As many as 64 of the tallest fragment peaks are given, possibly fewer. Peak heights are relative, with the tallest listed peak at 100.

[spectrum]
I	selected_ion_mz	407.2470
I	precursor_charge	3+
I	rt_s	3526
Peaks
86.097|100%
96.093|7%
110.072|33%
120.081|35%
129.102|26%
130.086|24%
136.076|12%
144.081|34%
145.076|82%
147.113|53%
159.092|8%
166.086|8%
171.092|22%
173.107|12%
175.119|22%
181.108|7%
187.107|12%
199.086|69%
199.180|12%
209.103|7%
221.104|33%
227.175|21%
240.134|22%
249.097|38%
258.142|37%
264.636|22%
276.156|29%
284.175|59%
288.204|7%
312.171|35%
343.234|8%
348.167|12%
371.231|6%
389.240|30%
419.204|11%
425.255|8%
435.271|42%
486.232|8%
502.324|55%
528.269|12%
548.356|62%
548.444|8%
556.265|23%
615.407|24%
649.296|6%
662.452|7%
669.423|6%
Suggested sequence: LKEFSILLQ[+0.9840]K, probability 99%
Modified residues: deamidation on Q9
Protein match: Dystonin (DST, Q03001)
Species: Homo sapiens
Measured neutral mass: 1218.719 Da
Order not shown by the fragments: L1-E3, F4-S5
Annotation: 147.113 y1; 276.156 y2; 389.240 y3; 502.324 y4; 615.407 y5; 425.255 y7^2+; 371.231 b3; 129.102 y1-18; 130.086 y1-17; 343.234 a3; 86.097 L/I immonium; 120.081 F immonium

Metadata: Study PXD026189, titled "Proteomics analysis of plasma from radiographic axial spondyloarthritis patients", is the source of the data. Organism of origin: Homo sapiens. Experimental condition: material: depleted plasma; treatment: adalimumab; clinical group: axial spondyloarthritis, responder. The protein sample was treated with trypsin for digestion. Acquisition was done on Q Exactive HF.